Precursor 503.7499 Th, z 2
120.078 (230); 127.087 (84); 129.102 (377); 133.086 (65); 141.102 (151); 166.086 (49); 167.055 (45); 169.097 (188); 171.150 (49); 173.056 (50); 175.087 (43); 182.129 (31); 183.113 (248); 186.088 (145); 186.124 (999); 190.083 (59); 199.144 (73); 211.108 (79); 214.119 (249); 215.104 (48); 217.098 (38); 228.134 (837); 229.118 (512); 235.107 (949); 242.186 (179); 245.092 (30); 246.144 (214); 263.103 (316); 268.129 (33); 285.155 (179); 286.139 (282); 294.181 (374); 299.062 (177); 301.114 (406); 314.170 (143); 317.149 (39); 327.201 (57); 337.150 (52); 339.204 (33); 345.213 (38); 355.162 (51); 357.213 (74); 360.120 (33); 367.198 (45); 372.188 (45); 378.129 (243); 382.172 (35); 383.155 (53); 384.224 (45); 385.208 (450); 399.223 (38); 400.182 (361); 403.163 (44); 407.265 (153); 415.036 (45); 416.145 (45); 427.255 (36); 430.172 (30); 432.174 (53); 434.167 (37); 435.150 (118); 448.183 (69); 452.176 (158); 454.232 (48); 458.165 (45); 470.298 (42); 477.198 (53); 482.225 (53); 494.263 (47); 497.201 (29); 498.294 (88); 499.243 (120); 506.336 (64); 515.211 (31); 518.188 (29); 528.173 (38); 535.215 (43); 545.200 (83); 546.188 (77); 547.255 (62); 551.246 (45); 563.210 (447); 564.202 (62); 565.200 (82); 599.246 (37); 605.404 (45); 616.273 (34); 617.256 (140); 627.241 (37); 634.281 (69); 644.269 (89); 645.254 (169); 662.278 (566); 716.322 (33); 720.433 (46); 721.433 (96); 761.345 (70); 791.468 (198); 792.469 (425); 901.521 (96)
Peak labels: 246.144 y2 +QV; 345.213 y3 +V; 263.103 b2 +DF; 378.129 b3 +D; 435.150 b4 +G; 563.210 b5 +Q; 662.278 b6 +V; 761.345 b7 +V; 228.134 y2-H2O; 229.118 y2-NH3; 327.201 y3-H2O; 427.255 y4-NH3; 245.092 b2-H2O; 360.120 b3-H2O; 545.200 b5-H2O; 546.188 b5-NH3; 644.269 b6-H2O; 645.254 b6-NH3; 235.107 a2; 535.215 a5; 634.281 a6; 301.114 internal DGQ; 384.224 internal GQVV; 448.183 internal FDGQ
Sequence: DFDGQVVQV, probability 99%
Chemical formula: C44H67N11O16; Calculated mass: 1005.4767 Da; Mass error: +8.5 ppm; Explained intensity: 39%; Species: Homo sapiens
Apparently also in the isolation window: NVADVVIKF [z=2] - 166.086 y1; 214.119 b2; 285.155 b3; 294.181 y2; 400.182 b4; 407.265 y3; 506.336 y4; 605.404 y5; 720.433 y6; 791.468 y7

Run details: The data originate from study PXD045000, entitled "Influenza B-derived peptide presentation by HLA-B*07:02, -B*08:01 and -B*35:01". The sample was taken from Homo sapiens. Sample details: strain: C1R.B*35:01; material: B-lymphoblastoid cells; genotype: transfected with HLA-B*35:01; treatment: uninfected; extract: HLA class I peptides immunopurified with W6/32 antibody; fraction: pool 7. Was there a digestion step? No, the peptides were measured without protease treatment. Data acquired on Q Exactive.